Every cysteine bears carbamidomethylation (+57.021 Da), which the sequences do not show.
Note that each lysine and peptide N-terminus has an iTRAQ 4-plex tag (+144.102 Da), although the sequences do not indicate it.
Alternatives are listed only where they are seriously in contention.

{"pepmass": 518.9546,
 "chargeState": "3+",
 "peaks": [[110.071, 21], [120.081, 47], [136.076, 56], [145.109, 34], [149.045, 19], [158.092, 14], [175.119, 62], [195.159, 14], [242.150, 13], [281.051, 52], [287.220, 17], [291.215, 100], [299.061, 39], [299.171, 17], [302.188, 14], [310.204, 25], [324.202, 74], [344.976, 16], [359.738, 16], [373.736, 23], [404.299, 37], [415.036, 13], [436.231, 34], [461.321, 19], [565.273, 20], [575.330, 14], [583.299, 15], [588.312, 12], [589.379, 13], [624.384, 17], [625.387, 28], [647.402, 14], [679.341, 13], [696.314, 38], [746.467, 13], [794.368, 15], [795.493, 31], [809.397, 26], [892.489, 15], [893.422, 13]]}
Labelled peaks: 324.202 b(3)²⁺, 175.119 y(1), 120.081 imm F, 696.314 y(5), 145.109 cleaved tag, 436.231 y(3), 809.397 y(6), 373.736 b(4)²⁺, 565.273 y(4), 647.402 b(3), 158.092 y(1)-NH3, 746.467 b(4)
Rank 1: KTEVLMENFR - confident
Chemical formula: C63[13C]6H115N17[15N]2O19S
Precursor error: -3.8 ppm
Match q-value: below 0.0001
Protein: RuvB-like 1 (Ruvbl1, P60122)
Residues: 108-117
Organism: Mus musculus

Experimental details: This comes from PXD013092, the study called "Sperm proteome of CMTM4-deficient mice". The biological material was derived from Mus musculus. The proteins were cleaved with trypsin. The measurements were made on Q Exactive.